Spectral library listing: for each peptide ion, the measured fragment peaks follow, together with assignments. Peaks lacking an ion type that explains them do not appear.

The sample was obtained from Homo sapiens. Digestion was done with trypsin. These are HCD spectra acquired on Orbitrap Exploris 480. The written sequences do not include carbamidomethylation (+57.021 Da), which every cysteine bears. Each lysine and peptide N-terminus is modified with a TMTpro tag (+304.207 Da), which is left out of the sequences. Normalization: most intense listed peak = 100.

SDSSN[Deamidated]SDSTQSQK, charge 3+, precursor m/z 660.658
157.061 10 internal-SS-18
175.071 10 internal-SS
185.055 10 internal-DS-18
203.066 15 internal-DS
216.098 8 internal-QS
230.113 12 internal-TQ
281.679 11 y2-17^2
300.082 11 internal-N[Deamidated]SD-18
305.214 17 whole tag
318.092 9 internal-N[Deamidated]SD
388.733 6 y4-18^2
392.246 15 b1
451.319 100 y1
507.273 37 b2
561.366 7 y2-18
562.349 22 y2-17
576.293 9 b3-18
579.377 41 y2
594.304 36 b3
649.384 6 y3-17
653.341 10 a4
663.325 16 b4-18
666.410 87 y3
681.336 53 b4
777.441 16 y4-17
794.467 13 y4
796.363 35 b5
865.385 11 b6-18
883.395 25 b6
998.422 39 b7
1067.444 14 b8-18
1085.450 12 b8
1168.492 8 b9-18
1186.503 6 b9
Match confidence: confident, 99%